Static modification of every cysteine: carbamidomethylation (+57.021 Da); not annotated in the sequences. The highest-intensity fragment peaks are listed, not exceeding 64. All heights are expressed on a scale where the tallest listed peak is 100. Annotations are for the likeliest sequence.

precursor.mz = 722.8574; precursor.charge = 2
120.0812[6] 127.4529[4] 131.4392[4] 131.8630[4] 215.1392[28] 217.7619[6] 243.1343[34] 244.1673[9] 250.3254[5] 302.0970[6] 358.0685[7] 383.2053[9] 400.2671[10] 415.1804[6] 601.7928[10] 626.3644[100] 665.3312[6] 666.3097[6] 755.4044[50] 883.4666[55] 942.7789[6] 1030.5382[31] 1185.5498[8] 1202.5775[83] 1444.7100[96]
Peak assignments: 120.0812: imm F, 215.1392: a2, 243.1343: b2, 244.1673: y2, 302.0970: internal-EGD, 383.2053: internal-PER, 400.2671: y3, 415.1804: b4, 601.7928: y10²⁺, 626.3644: y5, 666.3097: y11²⁺, 755.4044: y6, 883.4666: y7, 1030.5382: y8, 1185.5498: y10-NH3, 1202.5775: y10, 1444.7100: p
Interpretation: LEGDFQEPERPK 0.99
Formula: C63H97N17O22 | Matched intensity: 93% | Bond coverage: 8 of 11 | Species: Trichoplusia ni | Order not fixed by the main ion series: G3-D4, P8-E9, P11-K12

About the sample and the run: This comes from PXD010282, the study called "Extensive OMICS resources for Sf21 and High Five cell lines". Species listed for the study: Spodoptera frugiperda and Trichoplusia ni. The sample: strain: High Five; material: cells; extract: tryptic peptides, high pH reversed-phase prefractionated; method: MaxQuant Andromeda peak list, HCD FTMS. Peptides were produced with trypsin as the protease. Processing: isotope clusters collapsed and converted to charge 1; other peaks left as measured.